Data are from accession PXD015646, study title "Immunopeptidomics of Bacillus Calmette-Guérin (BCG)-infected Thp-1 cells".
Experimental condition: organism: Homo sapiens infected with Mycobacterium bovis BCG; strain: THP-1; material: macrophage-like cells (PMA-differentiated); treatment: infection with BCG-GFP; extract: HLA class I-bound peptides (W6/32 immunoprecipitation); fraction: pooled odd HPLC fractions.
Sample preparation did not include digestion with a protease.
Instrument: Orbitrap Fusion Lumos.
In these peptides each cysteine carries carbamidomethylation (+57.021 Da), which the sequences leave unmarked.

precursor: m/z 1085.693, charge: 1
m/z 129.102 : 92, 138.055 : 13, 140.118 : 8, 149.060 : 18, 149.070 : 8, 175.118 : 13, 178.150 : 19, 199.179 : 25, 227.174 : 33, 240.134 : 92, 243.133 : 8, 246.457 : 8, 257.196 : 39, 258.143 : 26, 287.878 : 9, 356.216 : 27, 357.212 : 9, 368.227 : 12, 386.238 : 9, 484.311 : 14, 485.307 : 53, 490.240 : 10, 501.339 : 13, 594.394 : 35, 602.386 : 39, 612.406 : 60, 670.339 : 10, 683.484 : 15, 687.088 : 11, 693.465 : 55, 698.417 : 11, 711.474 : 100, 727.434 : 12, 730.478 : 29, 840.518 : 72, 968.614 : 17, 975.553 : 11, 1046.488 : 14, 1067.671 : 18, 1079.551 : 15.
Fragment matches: 199.179 a2 | 227.174 b2 | 240.134 internal EK-H2O | 243.133 internal LE | 257.196 internal KK | 258.143 internal EK | 356.216 b3 | 357.212 y3-H2O | 368.227 internal EKK-H2O | 386.238 internal EKK | 484.311 b4 | 485.307 internal EKKV | 594.394 b5-H2O | 602.386 y5 | 612.406 b5 | 683.484 a6 | 693.465 b6-H2O | 711.474 b6 | 730.478 y6 | 840.518 b7 | 968.614 b8 | 1067.671 precursor-H2O
Putative peptide: ILEKKVEKV
Est. probability: 99%
Modifications: none; Share of listed intensity explained: 73%; Bond coverage: 7 of 8; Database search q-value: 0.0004; Residues the ladder does not order: none